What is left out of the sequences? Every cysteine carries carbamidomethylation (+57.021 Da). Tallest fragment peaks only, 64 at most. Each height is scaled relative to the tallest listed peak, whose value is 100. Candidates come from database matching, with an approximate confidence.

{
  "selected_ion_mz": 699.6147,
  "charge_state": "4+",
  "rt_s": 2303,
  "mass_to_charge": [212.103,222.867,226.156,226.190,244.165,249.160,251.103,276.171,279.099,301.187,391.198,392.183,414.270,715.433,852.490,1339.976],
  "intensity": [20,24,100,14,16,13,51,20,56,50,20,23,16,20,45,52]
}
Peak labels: 244.17 = y2 +PK | 301.19 = y3 +G | 414.27 = y4 +I | 715.43 = y7 +TTV | 852.49 = y8 +H | 276.17 = b2 +FK | 391.20 = b3 +D | 226.16 = y2-H2O | 392.18 = internal DYI
First choice: FKDYIAM[Oxidation]PKPNMYQSLHTTVIGPK
Probability: 45%
Close rivals: FKDYIAMPKPNM[Oxidation]YQSLHTTVIGPK [45%]
Too few site-determining ions to place the modification firmly.
Observed mass: 2794.430 Da

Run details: Sample source (organism): Bacillus subtilis subsp. subtilis str. 168. Recorded for this sample: strain: 168; material: affinity pull-down eluate; extract: SDS-PAGE gel band, in-gel trypsin digest. Cleavage enzyme: trypsin. Frag. method: HCD.